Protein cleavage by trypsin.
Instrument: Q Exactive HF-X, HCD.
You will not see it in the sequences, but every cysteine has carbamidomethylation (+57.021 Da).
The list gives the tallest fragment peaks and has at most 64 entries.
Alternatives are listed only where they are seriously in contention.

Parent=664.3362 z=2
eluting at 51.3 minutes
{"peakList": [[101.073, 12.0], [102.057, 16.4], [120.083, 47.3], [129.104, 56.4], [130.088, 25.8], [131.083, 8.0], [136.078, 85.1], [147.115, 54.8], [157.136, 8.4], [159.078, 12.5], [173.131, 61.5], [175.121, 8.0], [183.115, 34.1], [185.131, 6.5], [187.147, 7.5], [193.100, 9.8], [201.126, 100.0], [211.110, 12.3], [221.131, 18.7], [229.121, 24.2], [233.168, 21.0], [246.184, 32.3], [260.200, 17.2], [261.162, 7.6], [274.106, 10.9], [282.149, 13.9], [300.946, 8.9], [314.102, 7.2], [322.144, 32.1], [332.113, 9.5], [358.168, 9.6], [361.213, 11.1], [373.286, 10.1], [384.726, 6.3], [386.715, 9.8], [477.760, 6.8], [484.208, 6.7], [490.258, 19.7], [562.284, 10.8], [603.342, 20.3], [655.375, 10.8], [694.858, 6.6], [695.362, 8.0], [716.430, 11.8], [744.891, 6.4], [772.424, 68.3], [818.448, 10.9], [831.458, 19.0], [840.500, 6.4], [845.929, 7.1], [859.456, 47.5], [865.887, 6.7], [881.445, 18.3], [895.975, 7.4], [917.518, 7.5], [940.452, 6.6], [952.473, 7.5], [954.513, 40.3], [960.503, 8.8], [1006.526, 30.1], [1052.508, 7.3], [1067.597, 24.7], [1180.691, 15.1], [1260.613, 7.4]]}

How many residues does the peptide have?
12 residues in total.

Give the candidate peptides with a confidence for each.
1) TGYFSPLGQMAR	near certain

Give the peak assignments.
175.121  y1
562.284  y5
772.424  y7
386.715  y7²⁺
859.456  y8
1006.526  y9
159.078  b2
322.144  b3
131.083  a2
101.073  immonium Q
120.083  immonium F
136.078  immonium Y

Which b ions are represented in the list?
b2 and b3.